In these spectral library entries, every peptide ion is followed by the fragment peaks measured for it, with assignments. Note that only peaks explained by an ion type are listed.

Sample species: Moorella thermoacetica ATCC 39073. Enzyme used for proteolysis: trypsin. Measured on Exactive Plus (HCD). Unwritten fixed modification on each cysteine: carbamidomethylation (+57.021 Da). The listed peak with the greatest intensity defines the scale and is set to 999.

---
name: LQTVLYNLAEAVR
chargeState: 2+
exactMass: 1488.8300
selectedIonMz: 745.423
mzs: [136.075,158.091,173.128,175.118,183.112,201.123,212.102,214.154,225.122,230.112,242.149,249.158,274.186,277.153,296.196,299.170,311.170,314.206,325.186,326.171,329.180,343.196,345.223,391.197,424.254,442.265,474.266,545.303,658.387,679.876,755.403,772.428,935.491,1048.575,1147.643,1248.690]
intensities: [261,56,164,432,69,208,109,70,323,91,976,58,50,49,79,93,75,103,533,52,46,396,370,62,248,89,123,277,170,53,49,517,999,999,389,927]
assignment: ["imm. Y","y1-NH3","int. TV-CO","y1","int. TV-H2O","int. TV","int. QT-H2O","a2","b2-NH3","int. QT","b2","int. LY-CO","y2","int. LY","int. TVL-H2O","int. NLA","int. QTV-H2O","int. TVL","b3-H2O","b3-NH3","int. QTV","b3","y3","int. LYN","b4-H2O","b4","y4","y5","y6","y12-H2O++","y7-NH3","y7","y8","y9","y10","y11"]
ID confidence: near certain

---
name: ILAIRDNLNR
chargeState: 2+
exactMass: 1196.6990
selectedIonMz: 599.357
mzs: [86.097,87.056,112.087,158.092,175.119,199.181,227.176,298.212,516.290,567.399,590.845,631.315,682.424,770.395,954.513,1023.598]
intensities: [999,62,109,81,492,232,142,76,391,70,141,138,271,52,139,77]
assignment: ["imm. L/I","imm. N","imm. R-NH3","y1-NH3","y1","a2","b2","b3","y4","b5","parent-NH3++","y5","b6","y6-NH3","y8-NH3","b9"]
ID confidence: near certain

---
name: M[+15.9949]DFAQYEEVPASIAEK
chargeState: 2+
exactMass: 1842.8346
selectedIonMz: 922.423
mzs: [129.102,130.086,136.076,147.113,199.071,200.103,256.129,258.144,263.069,346.140,347.196,382.144,392.127,410.137,417.177,440.251,460.275,481.175,547.311,569.295,609.231,715.398,814.467,943.510,1054.547,1072.551,1235.614,1345.653,1346.648,1363.669,1434.714]
intensities: [147,46,96,81,65,47,46,48,392,116,164,63,51,601,44,53,69,152,107,70,105,999,167,155,46,261,338,43,121,110,120]
assignment: ["y1-H2O","y1-NH3","imm. Y","y1","b2-CH4SO","int. AQ","int. PAS","y2-H2O","b2","b3-CH4SO","y3","a3","b3-H2O","b3","b4-CH4SO","int. PASIA","y4","b4","y5","int. PASIAE","b5","y7","y8","y9","y10-H2O","y10","y11","y12-H2O","y12-NH3","y12","y13"]
ID confidence: near certain

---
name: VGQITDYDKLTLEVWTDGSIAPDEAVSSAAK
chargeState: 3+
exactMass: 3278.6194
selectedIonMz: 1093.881
mzs: [243.133,285.155,286.154,288.133,342.128,370.245,376.217,398.238,403.161,413.165,463.248,487.741,512.232,562.317,614.310,633.355,665.852,738.879,762.398,777.367,877.424,881.446,881.947,892.404,931.977,956.457,974.474,1045.512,1133.582,1158.594,1216.616,1245.631,1302.649,1347.718,1417.684,1476.754,1518.724,1557.796,1575.823,1704.803]
intensities: [26,262,69,45,46,53,61,63,46,66,201,72,52,73,60,95,23,131,103,54,44,47,62,55,24,45,999,928,77,226,54,119,194,82,182,185,166,42,244,111]
assignment: ["int. LE","b3","int. VW","int. WT","int. PDE","a4","y4","b4","int. WTD","int. APDE","y5","y10++","int. PDEAV","y6","b6","y7","b12-NH3++","b13++","y8","b7","y9","b15++","b15++ 13C","b8","b16++","y10-H2O","y10","y11","b10","y12","b11-H2O","y13","y14","b12","y15","b13","y16","b14-H2O","b14","y17"]
ID confidence: near certain